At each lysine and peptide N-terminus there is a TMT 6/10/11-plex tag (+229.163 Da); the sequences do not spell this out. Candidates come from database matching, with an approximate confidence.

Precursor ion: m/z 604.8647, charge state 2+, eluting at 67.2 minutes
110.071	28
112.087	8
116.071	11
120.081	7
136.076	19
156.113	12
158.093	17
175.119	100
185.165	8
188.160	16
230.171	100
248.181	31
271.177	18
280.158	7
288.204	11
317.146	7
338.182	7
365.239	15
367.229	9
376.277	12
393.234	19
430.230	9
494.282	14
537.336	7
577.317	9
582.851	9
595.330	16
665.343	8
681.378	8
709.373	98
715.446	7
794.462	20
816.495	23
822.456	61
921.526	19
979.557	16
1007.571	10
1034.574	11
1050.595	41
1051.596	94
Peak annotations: {"175.12": "y1", "288.20": "y2", "715.45": "y6", "816.50": "y7", "393.23": "b1", "494.28": "b2", "595.33": "b3", "709.37": "b4", "822.46": "b5", "921.53": "b6", "158.09": "y1-NH3", "271.18": "y2-NH3", "577.32": "b3-H2O", "365.24": "a1", "681.38": "a4", "794.46": "a5", "317.15": "int(TTN)", "430.23": "int(TTNL)", "112.09": "immonium R-NH3", "136.08": "immonium Y", "230.17": "tag ion"}
Plausible peptides:
- YTTNLVIR 99%
Molecular formula: C52[13C]4H94N13[15N]O15; Calculated mass: 1207.7128 Da; Mass error: +1.7 ppm; Bond coverage: 7 of 7; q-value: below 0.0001; Protein's organism: Homo sapiens; Measured neutral mass: 1207.715 Da; Stretches of unproven order: none

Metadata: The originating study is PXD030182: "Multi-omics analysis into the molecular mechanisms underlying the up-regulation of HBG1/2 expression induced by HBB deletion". Material from Homo sapiens was analysed. Recorded for this sample: strain: HUDEP2; material: cells; mixed conditions: wild type and HBB knockout. Protease: trypsin. The mass spectrometer used was LTQ Orbitrap, with HCD as the fragmentation method.